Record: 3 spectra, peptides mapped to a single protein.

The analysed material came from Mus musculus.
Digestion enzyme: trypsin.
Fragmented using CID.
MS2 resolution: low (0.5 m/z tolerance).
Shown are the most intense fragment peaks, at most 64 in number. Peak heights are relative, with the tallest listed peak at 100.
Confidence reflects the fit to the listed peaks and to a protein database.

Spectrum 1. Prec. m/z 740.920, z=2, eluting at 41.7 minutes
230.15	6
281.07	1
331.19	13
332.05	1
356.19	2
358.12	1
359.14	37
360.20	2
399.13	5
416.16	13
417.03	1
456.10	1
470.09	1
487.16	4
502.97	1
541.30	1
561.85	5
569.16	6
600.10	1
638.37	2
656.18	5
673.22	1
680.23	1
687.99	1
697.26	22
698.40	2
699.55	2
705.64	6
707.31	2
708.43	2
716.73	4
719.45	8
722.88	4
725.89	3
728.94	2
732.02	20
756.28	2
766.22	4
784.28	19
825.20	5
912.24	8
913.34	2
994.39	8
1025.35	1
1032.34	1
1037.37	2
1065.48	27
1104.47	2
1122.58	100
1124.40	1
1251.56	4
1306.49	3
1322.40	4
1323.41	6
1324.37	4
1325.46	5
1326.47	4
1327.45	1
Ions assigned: 416.16 y4, 487.16 y5, 697.26 y7, 825.20 y8, 912.24 y9, 1122.58 y11, 561.85 y11^2, 359.14 b1, 569.16 b3, 656.18 b4, 784.28 b5, 994.39 b7, 1065.48 b8, 1306.49 b11, 399.13 y4-17, 638.37 b4-18, 766.22 b5-18, 331.19 a1, 756.28 a5, 732.02 precursor-18^2, 360.20 b1 13C, 417.03 y4 13C, 698.40 y7 13C, 913.34 y9 13C
Rank 1: [TMT6plex]-EPLSQPLAPGSR - 0.99

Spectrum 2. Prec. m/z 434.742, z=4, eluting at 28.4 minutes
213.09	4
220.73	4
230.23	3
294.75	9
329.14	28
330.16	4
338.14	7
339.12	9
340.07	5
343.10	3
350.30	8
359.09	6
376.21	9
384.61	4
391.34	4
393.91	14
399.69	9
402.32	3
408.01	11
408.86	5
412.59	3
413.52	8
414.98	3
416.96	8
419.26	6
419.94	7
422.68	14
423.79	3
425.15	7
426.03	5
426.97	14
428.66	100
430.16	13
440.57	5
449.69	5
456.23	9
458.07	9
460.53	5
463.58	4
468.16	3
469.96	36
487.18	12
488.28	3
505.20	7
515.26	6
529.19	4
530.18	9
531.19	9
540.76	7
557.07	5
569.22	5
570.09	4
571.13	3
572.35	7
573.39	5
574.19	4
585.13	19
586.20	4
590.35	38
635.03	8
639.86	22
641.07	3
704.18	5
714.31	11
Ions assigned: 329.14 y3, 458.07 y4, 468.16 b2, 714.31 b4, 590.35 b8^2, 639.86 b9^2, 469.96 b10^3
Rank 1: [TMT6plex]-THMDRPLVVEPGR - 0.95

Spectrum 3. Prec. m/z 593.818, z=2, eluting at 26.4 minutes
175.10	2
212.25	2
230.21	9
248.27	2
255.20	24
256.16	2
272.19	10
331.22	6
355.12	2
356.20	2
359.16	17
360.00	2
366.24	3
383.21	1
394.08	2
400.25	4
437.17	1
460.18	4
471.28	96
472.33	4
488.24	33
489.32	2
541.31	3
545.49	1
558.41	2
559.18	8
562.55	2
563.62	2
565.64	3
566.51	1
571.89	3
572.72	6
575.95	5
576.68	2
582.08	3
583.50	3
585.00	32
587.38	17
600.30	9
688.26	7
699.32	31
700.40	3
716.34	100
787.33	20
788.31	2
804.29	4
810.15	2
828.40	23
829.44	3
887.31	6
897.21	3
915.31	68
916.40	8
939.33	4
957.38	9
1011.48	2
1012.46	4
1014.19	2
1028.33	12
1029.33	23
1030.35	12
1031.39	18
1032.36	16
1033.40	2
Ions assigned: 175.10 y1, 272.19 y2, 400.25 y3, 471.28 y4, 600.30 y5, 699.32 y6, 828.40 y7, 359.16 b1, 488.24 b2, 587.38 b3, 716.34 b4, 787.33 b5, 915.31 b6, 1012.46 b7, 255.20 y2-17, 383.21 y3-17, 331.22 a1, 460.18 a2, 585.00 precursor-18^2, 360.00 b1 13C, 472.33 y4 13C, 489.32 b2 13C, 700.40 y6 13C, 788.31 b5 13C, 829.44 y7 13C, 916.40 b6 13C
Rank 1: [TMT6plex]-EEVEAQPR - 0.99

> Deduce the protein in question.
Voltage-dependent N-type calcium channel subunit alpha-1B (Cacna1b, O55017).